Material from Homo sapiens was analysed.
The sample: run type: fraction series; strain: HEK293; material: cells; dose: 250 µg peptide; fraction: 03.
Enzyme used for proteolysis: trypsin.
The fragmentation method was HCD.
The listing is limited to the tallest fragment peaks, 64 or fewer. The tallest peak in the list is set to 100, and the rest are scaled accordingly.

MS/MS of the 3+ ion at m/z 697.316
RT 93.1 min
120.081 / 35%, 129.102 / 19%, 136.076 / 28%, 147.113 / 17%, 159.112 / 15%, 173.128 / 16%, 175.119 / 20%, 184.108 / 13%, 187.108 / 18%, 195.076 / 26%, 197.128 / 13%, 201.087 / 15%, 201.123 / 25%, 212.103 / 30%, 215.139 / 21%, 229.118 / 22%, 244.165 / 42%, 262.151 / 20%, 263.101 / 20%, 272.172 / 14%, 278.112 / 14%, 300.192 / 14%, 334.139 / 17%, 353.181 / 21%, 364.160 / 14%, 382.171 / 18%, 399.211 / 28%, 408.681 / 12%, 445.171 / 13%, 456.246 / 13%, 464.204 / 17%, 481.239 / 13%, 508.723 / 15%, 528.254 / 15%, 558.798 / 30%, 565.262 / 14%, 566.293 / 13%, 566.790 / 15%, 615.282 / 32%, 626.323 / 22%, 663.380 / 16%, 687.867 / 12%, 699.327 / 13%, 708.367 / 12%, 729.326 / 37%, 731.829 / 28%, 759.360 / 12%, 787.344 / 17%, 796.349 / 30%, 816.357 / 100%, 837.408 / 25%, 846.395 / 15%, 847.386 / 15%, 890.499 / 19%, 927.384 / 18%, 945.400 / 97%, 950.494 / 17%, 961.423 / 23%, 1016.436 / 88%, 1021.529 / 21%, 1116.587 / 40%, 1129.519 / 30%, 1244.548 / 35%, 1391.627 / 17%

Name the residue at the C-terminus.
Residue: arginine (R).

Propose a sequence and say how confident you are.
NPSTVEAFDLAQ(deam)SNSEHSR (very high)

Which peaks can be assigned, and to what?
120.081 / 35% [immonium F], 129.102 / 19% [n/a], 136.076 / 28% [n/a], 147.113 / 17% [n/a], 159.112 / 15% [n/a], 173.128 / 16% [internal TV-CO], 175.119 / 20% [y1], 184.108 / 13% [a2], 187.108 / 18% [n/a], 195.076 / 26% [b2-NH3], 197.128 / 13% [n/a], 201.087 / 15% [internal EA], 201.123 / 25% [internal TV], 212.103 / 30% [b2], 215.139 / 21% [n/a], 229.118 / 22% [internal VE], 244.165 / 42% [n/a], 262.151 / 20% [y2], 263.101 / 20% [internal FD], 272.172 / 14% [n/a], 278.112 / 14% [n/a], 300.192 / 14% [n/a], 334.139 / 17% [internal AFD], 353.181 / 21% [n/a], 364.160 / 14% [n/a], 382.171 / 18% [b4-H2O], 399.211 / 28% [y3], 408.681 / 12% [y7 2+], 445.171 / 13% [n/a], 456.246 / 13% [n/a], 464.204 / 17% [y8-H2O 2+], 481.239 / 13% [b5-H2O], 508.723 / 15% [y9 2+], 528.254 / 15% [y4], 558.798 / 30% [n/a], 565.262 / 14% [y10 2+], 566.293 / 13% [n/a], 566.790 / 15% [n/a], 615.282 / 32% [y5], 626.323 / 22% [n/a], 663.380 / 16% [n/a], 687.867 / 12% [n/a], 699.327 / 13% [b7], 708.367 / 12% [n/a], 729.326 / 37% [y6], 731.829 / 28% [y13 2+], 759.360 / 12% [n/a], 787.344 / 17% [y14-H2O 2+], 796.349 / 30% [y14 2+], 816.357 / 100% [y7], 837.408 / 25% [n/a], 846.395 / 15% [b8], 847.386 / 15% [n/a], 890.499 / 19% [n/a], 927.384 / 18% [y8-H2O], 945.400 / 97% [y8], 950.494 / 17% [n/a], 961.423 / 23% [b9], 1016.436 / 88% [y9], 1021.529 / 21% [n/a], 1116.587 / 40% [n/a], 1129.519 / 30% [y10], 1244.548 / 35% [y11], 1391.627 / 17% [y12]

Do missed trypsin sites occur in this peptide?
Missed cleavages: none.

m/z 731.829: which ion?
The peak at m/z 731.829 is the ion y13 2+, which here means the last 13 residues (AFDLAQSNSEHSR), charge 2+.